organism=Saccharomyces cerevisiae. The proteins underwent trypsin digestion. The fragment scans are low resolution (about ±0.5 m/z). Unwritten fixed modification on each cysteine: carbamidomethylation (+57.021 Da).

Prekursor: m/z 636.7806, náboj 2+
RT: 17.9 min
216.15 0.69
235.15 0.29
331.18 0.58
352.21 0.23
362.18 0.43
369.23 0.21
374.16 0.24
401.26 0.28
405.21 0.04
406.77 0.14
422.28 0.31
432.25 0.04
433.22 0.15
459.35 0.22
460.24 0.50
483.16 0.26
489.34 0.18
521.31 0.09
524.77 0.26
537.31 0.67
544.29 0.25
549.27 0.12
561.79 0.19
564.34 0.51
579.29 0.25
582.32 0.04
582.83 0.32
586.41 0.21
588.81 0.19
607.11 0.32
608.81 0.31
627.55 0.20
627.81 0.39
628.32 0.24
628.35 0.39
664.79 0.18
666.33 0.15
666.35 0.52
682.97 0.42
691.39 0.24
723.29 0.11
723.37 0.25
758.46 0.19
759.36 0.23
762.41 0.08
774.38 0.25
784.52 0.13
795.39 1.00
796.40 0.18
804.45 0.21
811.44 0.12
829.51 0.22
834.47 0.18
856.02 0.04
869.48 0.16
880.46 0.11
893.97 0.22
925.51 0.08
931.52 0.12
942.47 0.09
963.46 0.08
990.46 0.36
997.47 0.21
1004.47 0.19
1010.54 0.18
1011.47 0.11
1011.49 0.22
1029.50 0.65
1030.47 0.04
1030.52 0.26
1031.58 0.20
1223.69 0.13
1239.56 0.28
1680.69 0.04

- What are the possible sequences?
  GWSFEEDFQK
Probability correct: 99%

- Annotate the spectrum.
  216.15 -> a2 | 331.18 -> b3 | 405.21 -> y3-NH3 | 422.28 -> y3 | 460.24 -> b4-H2O | 537.31 -> y4 | 579.29 -> a5 | 627.81 -> parent-H2O++ | 666.35 -> y5 | 795.39 -> y6 | 796.40 -> y6 13C | 925.51 -> y7-NH3 | 942.47 -> y7 | 1011.49 -> y8-H2O | 1029.50 -> y8 | 1030.47 -> y8 13C

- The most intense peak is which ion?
  The m/z 795.39 peak is y6, meaning the last 6 residues (EEDFQK), charge 1+.

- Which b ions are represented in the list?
  b3.